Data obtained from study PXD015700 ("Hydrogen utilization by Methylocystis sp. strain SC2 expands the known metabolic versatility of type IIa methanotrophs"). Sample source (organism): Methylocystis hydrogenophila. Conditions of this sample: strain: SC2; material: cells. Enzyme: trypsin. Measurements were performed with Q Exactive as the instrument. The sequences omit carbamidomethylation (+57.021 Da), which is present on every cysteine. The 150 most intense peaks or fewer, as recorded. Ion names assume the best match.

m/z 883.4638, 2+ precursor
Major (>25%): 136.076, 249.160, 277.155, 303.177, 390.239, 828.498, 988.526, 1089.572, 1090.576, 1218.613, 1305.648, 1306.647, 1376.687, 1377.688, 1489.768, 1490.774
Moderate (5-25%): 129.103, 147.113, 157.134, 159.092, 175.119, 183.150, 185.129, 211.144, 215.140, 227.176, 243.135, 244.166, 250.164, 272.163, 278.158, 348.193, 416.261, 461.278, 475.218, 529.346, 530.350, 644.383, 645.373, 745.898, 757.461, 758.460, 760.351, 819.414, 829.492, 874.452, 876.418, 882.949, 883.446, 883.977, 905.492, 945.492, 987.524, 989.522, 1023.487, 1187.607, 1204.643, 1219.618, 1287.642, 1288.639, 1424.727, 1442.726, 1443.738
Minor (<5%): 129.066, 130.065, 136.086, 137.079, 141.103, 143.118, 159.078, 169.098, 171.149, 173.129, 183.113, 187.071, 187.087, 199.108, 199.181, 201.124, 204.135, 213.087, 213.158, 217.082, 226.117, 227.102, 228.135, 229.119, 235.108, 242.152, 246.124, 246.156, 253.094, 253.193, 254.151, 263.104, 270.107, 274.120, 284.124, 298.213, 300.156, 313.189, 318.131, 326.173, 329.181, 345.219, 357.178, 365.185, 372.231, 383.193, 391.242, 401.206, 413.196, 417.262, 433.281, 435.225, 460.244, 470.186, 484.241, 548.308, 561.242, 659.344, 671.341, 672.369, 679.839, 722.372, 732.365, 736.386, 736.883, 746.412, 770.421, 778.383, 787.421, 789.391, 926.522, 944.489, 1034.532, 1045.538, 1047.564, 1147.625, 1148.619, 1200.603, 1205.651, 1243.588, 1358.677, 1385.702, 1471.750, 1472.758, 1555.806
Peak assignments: {"175.119": "y1", "246.156": "y2", "303.177": "y3", "416.261": "y4", "529.346": "y5", "757.461": "y7", "828.498": "y8", "988.526": "y9", "1089.572": "y10", "1218.613": "y11", "1305.648": "y12", "1376.687": "y13", "1489.768": "y14", "277.155": "b2", "390.239": "b3", "461.278": "b4", "548.308": "b5", "1200.603": "y11-H2O", "1287.642": "y12-H2O", "1358.677": "y13-H2O", "679.839": "y13-H2O++", "1471.750": "y14-H2O", "736.386": "y14-H2O++", "372.231": "b3-H2O", "659.344": "b6-H2O", "249.160": "a2", "433.281": "a4", "874.452": "precursor-H2O++", "129.066": "GA internal", "157.134": "LA-CO internal", "159.078": "AS internal", "185.129": "LA internal", "199.181": "IL-CO internal", "201.124": "LD-CO internal", "217.082": "SE internal", "227.176": "IL internal", "229.119": "LD internal", "242.152": "IGA internal", "254.151": "LAS-H2O internal", "272.163": "LAS internal", "298.213": "ILA internal", "300.156": "ALD internal", "318.131": "SET internal", "401.206": "LASE internal", "136.076": "imm(Y)", "137.079": "imm(Y) 13C", "250.164": "a2 13C", "278.158": "b2 13C", "391.242": "b3 13C", "417.262": "y4 13C", "530.350": "y5 13C", "736.883": "y14-H2O++ 13C", "758.460": "y7 13C", "989.522": "y9 13C", "1090.576": "y10 13C", "1219.618": "y11 13C", "1288.639": "y12-H2O 13C", "1306.647": "y12 13C", "1377.688": "y13 13C", "1472.758": "y14-H2O 13C", "1490.774": "y14 13C"}
First choice: YILASETCALDIIGAR (near certain, 99%)
Modified residues: only the fixed ones | Molecular formula: C77H128N20O25S | Calculated mass: 1764.9080 Da | Precursor error: +2.8 ppm | Matched intensity: 75% | Bonds covered: 13 of 15 | Source protein: Amidophosphoribosyltransferase (purF, A0A3G8M302)